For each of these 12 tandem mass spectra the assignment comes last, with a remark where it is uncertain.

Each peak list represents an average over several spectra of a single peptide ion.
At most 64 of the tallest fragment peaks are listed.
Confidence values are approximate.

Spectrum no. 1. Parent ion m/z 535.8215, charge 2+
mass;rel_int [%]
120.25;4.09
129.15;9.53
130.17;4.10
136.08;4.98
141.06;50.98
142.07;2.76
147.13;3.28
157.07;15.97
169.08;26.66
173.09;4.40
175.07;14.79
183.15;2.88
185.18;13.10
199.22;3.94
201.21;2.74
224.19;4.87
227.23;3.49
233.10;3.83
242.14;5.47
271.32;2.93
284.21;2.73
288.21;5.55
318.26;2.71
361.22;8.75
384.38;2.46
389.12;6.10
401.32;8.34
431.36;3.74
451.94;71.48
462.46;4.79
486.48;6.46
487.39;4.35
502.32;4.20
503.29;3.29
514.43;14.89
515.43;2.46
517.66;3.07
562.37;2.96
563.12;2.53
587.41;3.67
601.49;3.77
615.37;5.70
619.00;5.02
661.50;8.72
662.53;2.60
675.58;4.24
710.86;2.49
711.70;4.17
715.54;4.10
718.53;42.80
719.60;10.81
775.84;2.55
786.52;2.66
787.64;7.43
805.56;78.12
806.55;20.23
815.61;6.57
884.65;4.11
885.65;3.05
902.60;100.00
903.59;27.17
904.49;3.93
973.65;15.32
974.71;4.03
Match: PAPSGFILLR
Confidence: 0.99
Fragment annotation:
120.25: Imm-F
141.06: a2
157.07: y1-H2O
169.08: b2
175.07: y1
271.32: y2-NH3
288.21: y2
384.38: y3-NH3
401.32: y3
451.94: y8^2
514.43: y4
515.43: y4 iso1
661.50: y5
662.53: y5 iso1
718.53: y6
719.60: y6 iso1
805.56: y7
806.55: y7 iso1
884.65: y8-H2O
902.60: y8
903.59: y8 iso1
973.65: y9
974.71: y9 iso1

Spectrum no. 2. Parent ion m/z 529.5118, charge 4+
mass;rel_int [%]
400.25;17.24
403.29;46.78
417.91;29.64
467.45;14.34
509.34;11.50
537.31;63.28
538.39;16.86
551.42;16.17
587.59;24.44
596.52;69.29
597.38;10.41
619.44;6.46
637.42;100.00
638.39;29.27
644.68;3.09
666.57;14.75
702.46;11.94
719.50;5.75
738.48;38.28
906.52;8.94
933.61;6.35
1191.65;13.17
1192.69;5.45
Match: QRDHPLSVEEWTSFLDR
Confidence: 0.99
Fragment annotation:
400.25: b3
403.29: y3
417.91: b7^2
467.45: b8^2
509.34: a4
537.31: b4
538.39: b4 iso1
587.59: b10-H2O^2
596.52: b10^2
619.44: y5-H2O
637.42: y5
638.39: y5 iso1
719.50: a6
738.48: y6
906.52: y7-H2O
933.61: b8
1191.65: b10
1192.69: b10 iso1

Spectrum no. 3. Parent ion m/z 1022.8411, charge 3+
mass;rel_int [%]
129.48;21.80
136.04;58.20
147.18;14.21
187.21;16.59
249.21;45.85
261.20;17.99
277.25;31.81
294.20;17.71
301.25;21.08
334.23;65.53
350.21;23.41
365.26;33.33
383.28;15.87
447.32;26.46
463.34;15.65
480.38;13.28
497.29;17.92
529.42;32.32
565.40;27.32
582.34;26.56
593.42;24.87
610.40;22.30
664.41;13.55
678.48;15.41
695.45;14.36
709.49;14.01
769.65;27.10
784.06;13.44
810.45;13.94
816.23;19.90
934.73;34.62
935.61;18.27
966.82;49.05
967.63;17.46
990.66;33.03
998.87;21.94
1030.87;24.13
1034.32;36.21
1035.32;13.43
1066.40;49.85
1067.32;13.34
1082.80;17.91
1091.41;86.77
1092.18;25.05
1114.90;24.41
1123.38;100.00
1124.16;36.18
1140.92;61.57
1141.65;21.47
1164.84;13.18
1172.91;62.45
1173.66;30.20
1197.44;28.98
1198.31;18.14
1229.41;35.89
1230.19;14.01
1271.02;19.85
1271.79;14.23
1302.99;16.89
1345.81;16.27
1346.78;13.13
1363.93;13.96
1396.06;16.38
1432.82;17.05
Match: LYGEFLVNAQGEDVVAGIRTPEDLDAM[+15.9949]K
Confidence: 0.99
Fragment annotation:
136.04: Imm-Y
147.18: y1
249.21: a2
277.25: b2
294.20: y2
334.23: b3
365.26: y3
463.34: b4
480.38: y4
582.34: a5
593.42: y5
610.40: b5
695.45: a6
816.23: y15^2
966.82: y18^2
1030.87: y19^2
1066.40: y20^2
1123.38: y21^2
1172.91: y22^2
1229.41: y23^2
1302.99: y24^2
1396.06: y26^2
1432.82: y13

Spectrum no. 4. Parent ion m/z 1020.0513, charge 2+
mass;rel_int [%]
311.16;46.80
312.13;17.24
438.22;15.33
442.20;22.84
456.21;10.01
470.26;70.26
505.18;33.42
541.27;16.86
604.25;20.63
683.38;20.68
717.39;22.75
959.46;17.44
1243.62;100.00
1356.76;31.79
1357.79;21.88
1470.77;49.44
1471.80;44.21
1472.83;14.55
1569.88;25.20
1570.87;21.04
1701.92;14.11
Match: PGALMVNIGDLLQLVTNDR
Confidence: 0.90
Protein: DIBOA-glucoside dioxygenase BX6 (BX6, Q84TC2)
Fragment annotation:
311.16: a4
442.20: a5
470.26: b5
505.18: y4
541.27: a6
604.25: y5
683.38: b7
717.39: y6
1243.62: y11
1356.76: y12
1357.79: y12 iso1
1470.77: y13
1471.80: y13 iso1
1569.88: y14
1570.87: y14 iso1

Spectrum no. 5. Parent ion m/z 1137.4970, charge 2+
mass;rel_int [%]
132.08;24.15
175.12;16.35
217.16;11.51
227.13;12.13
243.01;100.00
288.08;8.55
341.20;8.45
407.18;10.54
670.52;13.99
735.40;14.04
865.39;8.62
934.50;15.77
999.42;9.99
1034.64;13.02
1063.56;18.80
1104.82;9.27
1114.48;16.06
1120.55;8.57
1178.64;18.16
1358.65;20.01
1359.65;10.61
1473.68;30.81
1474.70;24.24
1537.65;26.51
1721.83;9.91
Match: NQYFALDEDDEEAAEM[+15.9949]VLR
Confidence: 0.90
Fragment annotation:
175.12: y1
243.01: b2
288.08: y2
934.50: y8
1063.56: y9
1178.64: y10
1537.65: y13
1721.83: y15

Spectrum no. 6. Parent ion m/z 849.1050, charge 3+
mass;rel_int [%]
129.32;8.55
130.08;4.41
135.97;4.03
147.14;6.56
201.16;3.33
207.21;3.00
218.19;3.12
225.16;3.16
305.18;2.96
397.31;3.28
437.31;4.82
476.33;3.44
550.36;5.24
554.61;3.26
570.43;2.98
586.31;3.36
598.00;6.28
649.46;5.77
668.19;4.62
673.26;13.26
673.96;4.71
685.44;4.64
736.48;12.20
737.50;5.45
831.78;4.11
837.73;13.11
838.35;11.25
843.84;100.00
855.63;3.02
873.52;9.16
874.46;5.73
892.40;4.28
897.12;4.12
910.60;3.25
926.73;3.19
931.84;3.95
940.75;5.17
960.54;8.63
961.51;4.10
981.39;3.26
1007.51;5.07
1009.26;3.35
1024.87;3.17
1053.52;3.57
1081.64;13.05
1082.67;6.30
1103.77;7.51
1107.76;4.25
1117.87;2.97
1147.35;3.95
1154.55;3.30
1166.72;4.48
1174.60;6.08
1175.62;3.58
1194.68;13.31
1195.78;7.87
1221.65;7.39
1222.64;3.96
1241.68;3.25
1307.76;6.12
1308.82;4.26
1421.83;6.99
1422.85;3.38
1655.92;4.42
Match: QAITDGLRENILNFSHSVSGTSAK
Confidence: 0.99
Fragment annotation:
147.14: y1
201.16: y2-NH3
218.19: y2
305.18: y3
397.31: b4-NH3
437.31: y9^2
550.36: y6
586.31: b6
649.46: y7
673.26: y19^3
736.48: y8
737.50: y8 iso1
855.63: b8
873.52: y9
874.46: y9 iso1
960.54: y10
961.51: y10 iso1
1009.26: y19^2
1081.64: b10-NH3
1082.67: b10-NH3 iso1
1194.68: b11-NH3
1195.78: b11-NH3 iso1
1221.65: y12
1222.64: y12 iso1
1307.76: b12-NH3
1308.82: b12-NH3 iso1
1421.83: b13-NH3
1422.85: b13-NH3 iso1
1655.92: b15-NH3

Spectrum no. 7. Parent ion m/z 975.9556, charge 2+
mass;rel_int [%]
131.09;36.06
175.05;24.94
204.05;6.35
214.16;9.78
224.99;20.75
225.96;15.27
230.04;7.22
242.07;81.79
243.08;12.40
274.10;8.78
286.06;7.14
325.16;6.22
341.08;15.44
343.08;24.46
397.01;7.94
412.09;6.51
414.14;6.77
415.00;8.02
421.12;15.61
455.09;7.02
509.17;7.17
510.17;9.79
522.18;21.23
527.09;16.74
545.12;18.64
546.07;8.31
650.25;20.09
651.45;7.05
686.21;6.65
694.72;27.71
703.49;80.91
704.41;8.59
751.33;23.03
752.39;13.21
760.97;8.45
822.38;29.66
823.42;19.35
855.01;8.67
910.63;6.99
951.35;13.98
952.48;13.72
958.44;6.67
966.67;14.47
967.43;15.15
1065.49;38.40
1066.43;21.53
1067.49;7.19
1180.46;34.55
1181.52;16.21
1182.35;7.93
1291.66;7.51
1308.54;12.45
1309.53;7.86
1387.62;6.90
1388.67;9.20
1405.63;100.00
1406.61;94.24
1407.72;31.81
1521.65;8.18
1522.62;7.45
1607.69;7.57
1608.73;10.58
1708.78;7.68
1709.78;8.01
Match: LQTSDPQDN[+0.9840]EATQTFVR
Confidence: 0.40
Not ruled out: LQTSDPQ[+0.9840]DNEATQTFVR (0.30); LQTSDPQDNEATQ[+0.9840]TFVR (0.30)
The fragments leave the site open.
Fragment annotation (best match):
175.05: y1
214.16: a2
224.99: b2-NH3
242.07: b2
274.10: y2
325.16: b3-H2O
343.08: b3
412.09: b4-H2O
421.12: y3
522.18: y4
527.09: b5-H2O
545.12: b5
546.07: b5 iso1
650.25: y5
651.45: y5 iso1
694.72: y12-H2O^2
703.49: y12^2
751.33: y6
752.39: y6 iso1
822.38: y7
823.42: y7 iso1
951.35: y8
966.67: precursor-H2O^2
1066.43: y9
1067.49: y9 iso1
1181.52: y10
1291.66: y11-H2O
1388.67: y12-H2O
1406.61: y12
1407.72: y12 iso1
1521.65: y13
1522.62: y13 iso1
1608.73: y14

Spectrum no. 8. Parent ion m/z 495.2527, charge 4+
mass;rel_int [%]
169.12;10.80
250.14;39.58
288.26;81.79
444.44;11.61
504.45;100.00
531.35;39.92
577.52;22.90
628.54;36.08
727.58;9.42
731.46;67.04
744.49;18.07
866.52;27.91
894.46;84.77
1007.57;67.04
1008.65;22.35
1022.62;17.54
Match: LYLLDHHDYLM[+15.9949]PYLR
Confidence: 0.60
Fragment annotation:
288.26: y2
504.45: b8^2
531.35: y4-NH3
1007.57: b8
1008.65: b8 iso1

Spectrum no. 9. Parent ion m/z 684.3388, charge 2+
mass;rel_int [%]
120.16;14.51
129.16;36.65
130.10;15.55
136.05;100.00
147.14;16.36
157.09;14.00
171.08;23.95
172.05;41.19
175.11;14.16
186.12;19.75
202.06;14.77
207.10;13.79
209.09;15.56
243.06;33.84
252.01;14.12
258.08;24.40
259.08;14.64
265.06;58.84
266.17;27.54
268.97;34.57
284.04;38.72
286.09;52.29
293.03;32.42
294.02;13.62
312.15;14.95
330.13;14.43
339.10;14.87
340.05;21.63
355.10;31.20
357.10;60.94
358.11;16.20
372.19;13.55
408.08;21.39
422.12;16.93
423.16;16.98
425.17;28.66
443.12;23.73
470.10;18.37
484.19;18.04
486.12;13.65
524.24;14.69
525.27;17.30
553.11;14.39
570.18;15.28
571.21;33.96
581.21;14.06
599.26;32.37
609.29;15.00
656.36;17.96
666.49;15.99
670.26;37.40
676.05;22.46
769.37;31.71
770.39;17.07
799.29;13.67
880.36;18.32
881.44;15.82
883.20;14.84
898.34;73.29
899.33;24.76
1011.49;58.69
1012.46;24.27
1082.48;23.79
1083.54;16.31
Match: NGNAIEVWEAHK
Confidence: 0.99
Fragment annotation:
147.14: y1
172.05: b2
258.08: a3
268.97: b3-NH3
284.04: y2
286.09: b3
339.10: b4-H2O
340.05: b4-NH3
355.10: y3
357.10: b4
358.11: b4 iso1
470.10: b5
484.19: y4
581.21: b6-H2O
599.26: b6
670.26: y5
769.37: y6
770.39: y6 iso1
880.36: y7-H2O
898.34: y7
899.33: y7 iso1
1011.49: y8
1012.46: y8 iso1
1082.48: y9
1083.54: y9 iso1

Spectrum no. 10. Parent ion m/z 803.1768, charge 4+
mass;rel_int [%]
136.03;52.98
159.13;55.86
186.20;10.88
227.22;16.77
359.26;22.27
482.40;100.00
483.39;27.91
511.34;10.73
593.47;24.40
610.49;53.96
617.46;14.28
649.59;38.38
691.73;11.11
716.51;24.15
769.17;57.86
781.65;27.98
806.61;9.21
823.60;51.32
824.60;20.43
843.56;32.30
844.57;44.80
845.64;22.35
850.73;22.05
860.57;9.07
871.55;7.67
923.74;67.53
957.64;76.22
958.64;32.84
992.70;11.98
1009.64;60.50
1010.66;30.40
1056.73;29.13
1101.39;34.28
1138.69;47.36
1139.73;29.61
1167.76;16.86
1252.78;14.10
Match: LTQHHVQLPENLGSYQLLEWNVQPLPR
Confidence: 0.90
Fragment annotation:
136.03: Imm-Y
159.13: Imm-W
482.40: y4
483.39: y4 iso1
593.47: y5-NH3
610.49: y5
617.46: b5
649.59: b11^2
691.73: b18^3
716.51: b6
769.17: b14-H2O^2
806.61: y7-NH3
823.60: y7
824.60: y7 iso1
844.57: b7
845.64: b7 iso1
850.73: b15-H2O^2
871.55: y14^2
923.74: b16^2
957.64: b8
958.64: b8 iso1
992.70: y8-NH3
1009.64: y8
1010.66: y8 iso1
1101.39: b19^2
1138.69: y9
1139.73: y9 iso1

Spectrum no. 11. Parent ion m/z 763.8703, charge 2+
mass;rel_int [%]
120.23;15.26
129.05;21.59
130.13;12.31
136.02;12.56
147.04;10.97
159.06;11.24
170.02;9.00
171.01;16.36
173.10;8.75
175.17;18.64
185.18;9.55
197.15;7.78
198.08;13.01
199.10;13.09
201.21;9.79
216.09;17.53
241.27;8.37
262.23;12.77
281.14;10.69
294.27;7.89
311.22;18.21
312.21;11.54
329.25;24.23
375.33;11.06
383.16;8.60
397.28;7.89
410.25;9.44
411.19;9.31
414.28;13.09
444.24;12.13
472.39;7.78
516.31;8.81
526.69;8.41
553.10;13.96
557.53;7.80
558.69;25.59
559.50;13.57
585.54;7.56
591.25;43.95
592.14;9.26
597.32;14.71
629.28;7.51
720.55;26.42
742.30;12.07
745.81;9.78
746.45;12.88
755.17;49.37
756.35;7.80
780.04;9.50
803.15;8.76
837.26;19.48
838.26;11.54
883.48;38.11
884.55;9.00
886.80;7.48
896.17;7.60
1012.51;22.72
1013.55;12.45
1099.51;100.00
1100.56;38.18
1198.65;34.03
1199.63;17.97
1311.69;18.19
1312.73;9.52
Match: QSLVSEYESEISR
Confidence: 0.99
Fragment annotation:
136.02: Imm-Y
175.17: y1
198.08: b2-H2O
199.10: b2-NH3
216.09: b2
262.23: y2
311.22: b3-H2O
329.25: b3
375.33: y3
410.25: b4-H2O
591.25: y5
592.14: y5 iso1
755.17: precursor-H2O^2
883.48: y7
884.55: y7 iso1
1012.51: y8
1013.55: y8 iso1
1099.51: y9
1100.56: y9 iso1
1198.65: y10
1199.63: y10 iso1
1311.69: y11
1312.73: y11 iso1

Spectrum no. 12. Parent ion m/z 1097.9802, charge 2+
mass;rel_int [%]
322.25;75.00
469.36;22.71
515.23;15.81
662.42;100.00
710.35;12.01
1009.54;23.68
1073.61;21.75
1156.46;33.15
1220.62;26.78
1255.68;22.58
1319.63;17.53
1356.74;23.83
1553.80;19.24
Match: NADNVFNTVM[+15.9949]TYM[+15.9949]PQDFR
Confidence: 0.90
Fragment annotation:
322.25: y2
662.42: y5
1073.61: y8
1220.62: y9
1319.63: y10

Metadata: Derived from Zea mays. MS2 fragmentation method: HCD. Fragment tolerance: 0.5 m/z.